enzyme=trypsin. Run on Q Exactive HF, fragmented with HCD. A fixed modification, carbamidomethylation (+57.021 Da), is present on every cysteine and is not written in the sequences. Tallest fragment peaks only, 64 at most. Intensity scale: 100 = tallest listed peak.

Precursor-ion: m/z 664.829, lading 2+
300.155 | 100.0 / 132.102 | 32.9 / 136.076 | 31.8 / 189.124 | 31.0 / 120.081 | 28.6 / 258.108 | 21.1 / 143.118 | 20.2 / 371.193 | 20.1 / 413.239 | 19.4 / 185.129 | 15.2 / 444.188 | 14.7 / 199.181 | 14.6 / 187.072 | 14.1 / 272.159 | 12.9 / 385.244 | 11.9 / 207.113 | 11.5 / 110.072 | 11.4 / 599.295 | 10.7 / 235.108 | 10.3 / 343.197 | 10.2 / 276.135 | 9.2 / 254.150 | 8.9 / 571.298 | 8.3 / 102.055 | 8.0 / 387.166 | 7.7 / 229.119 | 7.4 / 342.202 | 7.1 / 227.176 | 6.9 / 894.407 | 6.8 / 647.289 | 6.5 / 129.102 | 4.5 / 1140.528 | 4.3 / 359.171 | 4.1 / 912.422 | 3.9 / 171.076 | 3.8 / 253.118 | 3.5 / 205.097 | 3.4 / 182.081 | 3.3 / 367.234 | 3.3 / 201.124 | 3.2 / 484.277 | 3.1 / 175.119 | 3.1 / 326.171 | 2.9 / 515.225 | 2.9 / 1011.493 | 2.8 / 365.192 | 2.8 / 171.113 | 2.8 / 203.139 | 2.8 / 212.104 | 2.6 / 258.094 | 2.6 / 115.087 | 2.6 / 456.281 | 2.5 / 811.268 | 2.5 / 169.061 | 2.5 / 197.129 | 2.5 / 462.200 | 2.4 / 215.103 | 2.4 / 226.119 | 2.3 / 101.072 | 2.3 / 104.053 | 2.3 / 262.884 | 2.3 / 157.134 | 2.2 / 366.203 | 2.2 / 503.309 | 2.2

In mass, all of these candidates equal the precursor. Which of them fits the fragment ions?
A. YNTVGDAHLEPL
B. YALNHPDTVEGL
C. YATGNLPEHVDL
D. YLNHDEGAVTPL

B - YALNHPDTVEGL. Matched ions (b and y): 1 for A, 7 for B, 2 for C and 1 for D.

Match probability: 0.99
Matched peaks: 132.102: y1, 189.124: y2, 235.108: b2, 599.295: b5, 912.422: b8, 1011.493: b9, 1140.528: b10, 171.113: y2-H2O, 300.155: y3-H2O, 894.407: b8-H2O, 207.113: a2, 571.298: a5, 157.134: int AL-CO, 169.061: int EG-H2O, 185.129: int AL, 187.072: int EG, 201.124: int TV, 229.119: int VE, 365.192: int LNH, 102.055: Imm-E, 110.072: Imm-H, 136.076: Imm-Y